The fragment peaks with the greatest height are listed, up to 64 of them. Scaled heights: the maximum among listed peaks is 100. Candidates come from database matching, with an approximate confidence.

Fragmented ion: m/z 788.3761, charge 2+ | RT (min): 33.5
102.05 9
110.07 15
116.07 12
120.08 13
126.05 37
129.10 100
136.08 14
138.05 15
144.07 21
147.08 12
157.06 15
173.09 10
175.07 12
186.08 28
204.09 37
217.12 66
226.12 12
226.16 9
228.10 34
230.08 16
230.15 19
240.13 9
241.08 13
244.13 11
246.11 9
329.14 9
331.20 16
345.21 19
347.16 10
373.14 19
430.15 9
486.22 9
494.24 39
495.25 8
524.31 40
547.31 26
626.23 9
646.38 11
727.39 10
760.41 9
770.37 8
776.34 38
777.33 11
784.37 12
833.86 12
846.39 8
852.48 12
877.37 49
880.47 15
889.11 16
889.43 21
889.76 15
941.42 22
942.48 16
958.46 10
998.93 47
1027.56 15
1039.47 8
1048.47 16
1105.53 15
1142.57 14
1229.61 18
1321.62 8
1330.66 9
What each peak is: 102.05 = y1-H2O, 120.08 = Imm-F, 147.08 = a2, 157.06 = b2-H2O, 175.07 = b2, 217.12 = y2, 228.10 = b3-H2O, 246.11 = b3, 329.14 = b4-H2O, 331.20 = internal-TTK, 345.21 = y3, 347.16 = b4, 547.31 = y5, 646.38 = y6, 880.47 = y8, 1027.56 = y9, 1142.57 = y10, 1229.61 = y11, 1330.66 = y12
Interpretation: SSATSDFSFVTTKPT, probability 0.90
Modified residues: none
Chemical formula: C69H106N16O26
Theoretical neutral mass: 1574.7464 Da
Precursor mass error: -5.6 ppm
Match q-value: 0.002
Protein match: Uncharacterized protein LOC103506515 (LOC103506515, A0A3Q0IRV1)
Protein positions: 76-90
Protein's organism: Diaphorina citri
Observed mass: 1574.738 Da

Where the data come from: The sample under study is from Diaphorina citri. Measurement was carried out with no protease digestion. Measurements were performed with Orbitrap Fusion Lumos as the instrument.